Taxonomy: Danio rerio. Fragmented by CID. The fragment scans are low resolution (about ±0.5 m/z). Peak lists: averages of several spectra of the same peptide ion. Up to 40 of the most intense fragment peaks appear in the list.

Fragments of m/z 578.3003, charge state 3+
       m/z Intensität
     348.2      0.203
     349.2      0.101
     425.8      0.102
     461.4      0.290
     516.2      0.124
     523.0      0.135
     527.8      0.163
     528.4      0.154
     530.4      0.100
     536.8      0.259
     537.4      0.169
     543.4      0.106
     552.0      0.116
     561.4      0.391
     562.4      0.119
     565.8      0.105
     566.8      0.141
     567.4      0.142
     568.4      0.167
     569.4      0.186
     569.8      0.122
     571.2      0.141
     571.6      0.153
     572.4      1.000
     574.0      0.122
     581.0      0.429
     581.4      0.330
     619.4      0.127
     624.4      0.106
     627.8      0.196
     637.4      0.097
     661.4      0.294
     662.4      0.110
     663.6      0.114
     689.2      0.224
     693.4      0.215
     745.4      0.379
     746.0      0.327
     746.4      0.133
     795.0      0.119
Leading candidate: GSVLETHGSGFSIIGGSK
P(correct): 0.90
Elemental formula: C75H121N21O26
Theoretical neutral mass: 1731.8792 Da
Intensity explained: 44%
Cleavages seen: 8 of 17
Order taken from the database: G1-S2, H7-F11, S12-I13, G15-K18
Fragment annotation:
348.2	y4
461.4	y5
661.4	y7
574.0	y12^2
624.4	y13^2
689.2	y14^2
745.4	y15^2
795.0	y16^2
536.8	b11^2
693.4	b14^2
569.4	b6-H2O
572.4	precursor-H2O^3
662.4	y7 iso1